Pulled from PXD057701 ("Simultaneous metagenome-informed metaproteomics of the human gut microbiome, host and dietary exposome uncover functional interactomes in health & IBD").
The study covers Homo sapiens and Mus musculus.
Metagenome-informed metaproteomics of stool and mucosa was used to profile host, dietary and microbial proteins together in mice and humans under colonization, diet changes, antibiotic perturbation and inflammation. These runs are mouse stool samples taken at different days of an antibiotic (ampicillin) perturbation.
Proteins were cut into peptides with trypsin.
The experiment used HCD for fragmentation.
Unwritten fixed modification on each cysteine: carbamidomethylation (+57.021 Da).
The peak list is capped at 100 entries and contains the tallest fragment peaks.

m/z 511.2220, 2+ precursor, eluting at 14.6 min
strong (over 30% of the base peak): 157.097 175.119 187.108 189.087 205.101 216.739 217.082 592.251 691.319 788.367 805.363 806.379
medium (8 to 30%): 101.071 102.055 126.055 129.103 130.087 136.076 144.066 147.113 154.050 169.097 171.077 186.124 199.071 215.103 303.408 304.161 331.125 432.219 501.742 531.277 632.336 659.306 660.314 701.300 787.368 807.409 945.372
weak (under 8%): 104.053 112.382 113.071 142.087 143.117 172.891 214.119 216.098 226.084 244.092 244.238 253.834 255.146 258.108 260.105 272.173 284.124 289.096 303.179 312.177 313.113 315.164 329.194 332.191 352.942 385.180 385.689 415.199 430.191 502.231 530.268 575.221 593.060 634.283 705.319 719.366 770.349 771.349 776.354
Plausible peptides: {"SENVCQER": 0.99}
Modifications: only the fixed ones
Molecular formula: C38H64N14O17S
Calculated mass: 1020.4295 Da
Intensity explained: 39%
Bond coverage: 6 of 7
Neutral mass: 1020.429 Da
Termini: one end was not made by the enzyme
Order taken from the database: S1-E2
Peak labels:
mz,ion
101.07,immonium Q
102.06,immonium E
175.12,y1
189.09,a2
199.07,b2-H2O
217.08,b2
304.16,y2
313.11,b3-H2O
331.13,b3
415.20,y3-NH3
430.19,b4
432.22,y3
575.22,y4-NH3
592.25,y4
691.32,y5
805.36,y6